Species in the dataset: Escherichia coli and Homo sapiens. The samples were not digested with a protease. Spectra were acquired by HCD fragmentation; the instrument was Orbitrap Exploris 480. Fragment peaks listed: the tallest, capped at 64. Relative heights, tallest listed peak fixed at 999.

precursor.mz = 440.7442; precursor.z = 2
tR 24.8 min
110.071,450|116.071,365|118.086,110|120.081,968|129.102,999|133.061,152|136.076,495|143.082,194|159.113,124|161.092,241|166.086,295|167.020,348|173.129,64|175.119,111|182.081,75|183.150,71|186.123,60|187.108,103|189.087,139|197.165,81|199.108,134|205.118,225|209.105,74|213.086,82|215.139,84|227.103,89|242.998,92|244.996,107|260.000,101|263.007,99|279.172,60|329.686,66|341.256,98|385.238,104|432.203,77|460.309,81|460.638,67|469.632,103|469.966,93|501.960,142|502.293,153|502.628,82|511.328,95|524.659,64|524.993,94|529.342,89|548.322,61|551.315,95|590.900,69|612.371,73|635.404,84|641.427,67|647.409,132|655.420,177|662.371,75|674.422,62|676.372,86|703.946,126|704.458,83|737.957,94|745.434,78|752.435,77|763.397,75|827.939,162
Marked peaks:
118.086: y1+ +V
205.118: y2+ +S
341.256: b3+ +KVI
676.372: b6+ +STM(+15.99)
763.397: b7+ +S
187.108: y2-H2O+
511.328: b5-H2O+
612.371: b6-CH4SO+
329.686: b6-H2O++
Best hit: KVISTM(+15.99)SV, fairly high
PTMs: oxidation on M6
Elemental formula: C37H69N9O13S
Calculated mass: 879.4736 Da
Mass error: +0.3 ppm
Share of listed intensity explained: 10%
Backbone bonds with an ion: 3 of 7
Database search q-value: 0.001
Species: Homo sapiens
Observed mass: 879.474 Da